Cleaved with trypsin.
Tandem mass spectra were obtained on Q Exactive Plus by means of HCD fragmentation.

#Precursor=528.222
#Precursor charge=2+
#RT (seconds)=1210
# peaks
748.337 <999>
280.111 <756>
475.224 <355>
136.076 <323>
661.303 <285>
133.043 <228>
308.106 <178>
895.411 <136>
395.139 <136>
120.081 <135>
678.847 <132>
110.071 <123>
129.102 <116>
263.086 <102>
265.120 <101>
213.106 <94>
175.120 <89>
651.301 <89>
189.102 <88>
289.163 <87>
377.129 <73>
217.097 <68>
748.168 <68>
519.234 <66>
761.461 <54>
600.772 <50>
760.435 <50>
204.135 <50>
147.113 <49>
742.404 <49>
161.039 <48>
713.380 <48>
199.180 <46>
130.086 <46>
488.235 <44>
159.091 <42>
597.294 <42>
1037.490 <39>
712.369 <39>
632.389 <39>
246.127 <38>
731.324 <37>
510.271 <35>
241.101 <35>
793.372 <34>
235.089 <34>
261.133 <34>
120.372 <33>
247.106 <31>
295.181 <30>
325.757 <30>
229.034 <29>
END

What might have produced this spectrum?
C[Carbamidomethyl]FSWGENR [99%]

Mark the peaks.
175.120: y1, 289.163: y2, 475.224: y4, 661.303: y5, 748.337: y6, 895.411: y7, 308.106: b2, 395.139: b3, 731.324: y6-NH3, 377.129: b3-H2O, 133.043: a1, 280.111: a2, 120.081: immonium F, 159.091: immonium W

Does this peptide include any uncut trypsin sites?
No, none.